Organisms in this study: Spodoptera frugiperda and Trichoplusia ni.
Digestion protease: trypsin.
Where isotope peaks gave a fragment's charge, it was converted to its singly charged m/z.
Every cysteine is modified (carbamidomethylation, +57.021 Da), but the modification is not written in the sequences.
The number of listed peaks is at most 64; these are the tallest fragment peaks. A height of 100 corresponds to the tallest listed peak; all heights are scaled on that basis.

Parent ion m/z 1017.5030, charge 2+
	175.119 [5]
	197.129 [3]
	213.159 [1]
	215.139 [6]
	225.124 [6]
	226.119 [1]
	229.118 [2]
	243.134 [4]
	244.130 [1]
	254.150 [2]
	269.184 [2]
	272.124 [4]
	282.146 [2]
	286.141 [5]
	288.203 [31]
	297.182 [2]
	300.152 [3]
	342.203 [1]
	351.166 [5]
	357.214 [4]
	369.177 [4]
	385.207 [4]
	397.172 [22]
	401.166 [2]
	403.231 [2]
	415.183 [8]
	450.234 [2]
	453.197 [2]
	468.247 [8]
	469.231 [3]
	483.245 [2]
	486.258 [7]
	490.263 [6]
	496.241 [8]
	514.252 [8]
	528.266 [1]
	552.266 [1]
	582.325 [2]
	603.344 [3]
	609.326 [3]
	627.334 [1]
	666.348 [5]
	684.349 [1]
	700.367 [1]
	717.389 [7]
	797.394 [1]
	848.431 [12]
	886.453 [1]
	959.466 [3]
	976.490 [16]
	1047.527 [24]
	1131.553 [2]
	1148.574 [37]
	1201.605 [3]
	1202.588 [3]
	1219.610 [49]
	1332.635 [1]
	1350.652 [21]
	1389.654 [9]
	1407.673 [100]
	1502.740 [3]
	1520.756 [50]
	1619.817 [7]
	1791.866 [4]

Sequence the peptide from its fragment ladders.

Precursor (2+) at m/z 1017.5030: neutral mass 2032.991 Da.

y series, reading in from the C-terminus, initial value water plus a proton (19.018):
y1 175.119: +156.101 = R
y2 288.203: +113.084 = L/I
y3 403.231: +115.028 = D
y4 490.263: +87.032 = S
y5 603.344: +113.081 = L/I
y6 717.389: +114.045 = N
y7 848.431: +131.042 = M
y8 976.490: +128.059 = Q
y9 1047.527: +71.037 = A
y10 1148.574: +101.047 = T
y11 1219.610: +71.036 = A
y12 1350.652: +131.042 = M
y13 1407.673: +57.021 = G
y14 1520.756: +113.083 = L/I
y15 1619.817: +99.061 = V
y17 1791.866: +172.049 = a gap that could be D + G
From the final y ion to the full peptide (MH+): 242.13 = a gap that could be E + L/I, or K + N

b-ion ladder, read starting at the N-terminus, from a single proton (1.007):
b2 243.134: +242.127 = a gap that could be E + L/I, or K + N
b3 300.152: +57.018 = G
b4 415.183: +115.031 = D
b5 514.252: +99.069 = V
b6 627.334: +113.082 = L/I

What the steps support is {242.127}GDVLGMATAQMNLSDLR; they leave the rest open. I and L are not distinguished.

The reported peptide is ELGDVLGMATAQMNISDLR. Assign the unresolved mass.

242.127 Da is EL, whose residues add up to 242.127.
The whole peptide comes to 2032.992 Da, against 2032.991 measured.

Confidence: secure
Peak identities: y1 175.12, y2 288.20, y3 403.23, y4 490.26, y5 603.34, y6 717.39, y7 848.43, y8 976.49, y9 1047.53, y10 1148.57, y11 1219.61, y12 1350.65, y13 1407.67, y14 1520.76, y15 1619.82, y17 1791.87, b2 243.13, b3 300.15, b4 415.18, b5 514.25, b6 627.33, y6-NH3 700.37, y8-NH3 959.47, y10-NH3 1131.55, y11-H2O 1201.61, y11-NH3 1202.59, y12-H2O 1332.64, y13-H2O 1389.65, y14-H2O 1502.74, b2-H2O 225.12, b3-H2O 282.15, b4-H2O 397.17, b5-H2O 496.24, b6-H2O 609.33, b7-H2O 666.35, b8-H2O 797.39, a2 215.14, a5 486.26, internal-VL 213.16, internal-ATA-H2O 226.12, internal-DL 229.12, internal-ATA 244.13, internal-GDV 272.12, internal-LGD 286.14, internal-LGDV 385.21